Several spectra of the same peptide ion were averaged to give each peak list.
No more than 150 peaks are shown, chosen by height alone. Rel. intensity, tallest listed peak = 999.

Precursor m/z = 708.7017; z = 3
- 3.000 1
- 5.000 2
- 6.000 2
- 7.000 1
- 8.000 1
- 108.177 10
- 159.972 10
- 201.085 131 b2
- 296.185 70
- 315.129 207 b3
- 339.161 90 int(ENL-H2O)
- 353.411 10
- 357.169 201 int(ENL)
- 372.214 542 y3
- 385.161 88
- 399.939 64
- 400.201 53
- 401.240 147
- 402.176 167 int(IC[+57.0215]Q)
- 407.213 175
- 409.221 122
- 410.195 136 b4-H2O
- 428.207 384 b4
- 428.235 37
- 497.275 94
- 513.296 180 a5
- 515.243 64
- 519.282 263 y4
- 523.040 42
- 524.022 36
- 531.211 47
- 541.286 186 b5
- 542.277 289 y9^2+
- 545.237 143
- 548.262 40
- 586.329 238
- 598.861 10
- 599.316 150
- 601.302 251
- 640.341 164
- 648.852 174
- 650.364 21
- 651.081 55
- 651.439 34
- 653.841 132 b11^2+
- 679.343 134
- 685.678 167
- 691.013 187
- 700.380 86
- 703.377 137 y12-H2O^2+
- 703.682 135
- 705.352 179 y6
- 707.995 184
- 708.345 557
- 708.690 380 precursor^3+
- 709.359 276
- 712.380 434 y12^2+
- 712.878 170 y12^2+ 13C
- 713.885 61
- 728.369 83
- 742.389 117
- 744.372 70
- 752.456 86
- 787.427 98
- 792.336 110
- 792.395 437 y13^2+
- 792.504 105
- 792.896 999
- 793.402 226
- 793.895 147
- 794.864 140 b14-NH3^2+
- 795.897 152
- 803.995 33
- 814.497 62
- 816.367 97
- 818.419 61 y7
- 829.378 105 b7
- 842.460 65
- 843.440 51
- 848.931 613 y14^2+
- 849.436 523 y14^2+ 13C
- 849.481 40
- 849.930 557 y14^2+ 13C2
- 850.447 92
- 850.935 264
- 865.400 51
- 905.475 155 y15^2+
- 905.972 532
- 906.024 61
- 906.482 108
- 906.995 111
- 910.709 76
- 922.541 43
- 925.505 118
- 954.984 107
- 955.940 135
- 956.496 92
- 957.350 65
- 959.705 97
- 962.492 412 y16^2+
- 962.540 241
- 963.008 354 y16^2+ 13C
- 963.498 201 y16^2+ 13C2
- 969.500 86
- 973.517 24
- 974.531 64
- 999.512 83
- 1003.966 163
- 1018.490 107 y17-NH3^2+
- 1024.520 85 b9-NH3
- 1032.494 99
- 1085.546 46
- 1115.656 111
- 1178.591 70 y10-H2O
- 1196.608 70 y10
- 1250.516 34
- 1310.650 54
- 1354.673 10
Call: AENLIC[+57.0215]QVLQHLGEFPQK (0.99)
Modified residues: carbamidomethylation on C6
Formula: C94H150N26O28S
Theoretical neutral mass: 2123.0834 Da
Share of listed intensity explained: 46%
Bonds covered: 12 of 17
Order taken from the database: A1-E2, Q10-H11, G13-E14, P16-K18

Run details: The biological material was derived from Zea mays. Fragmentation used: CID.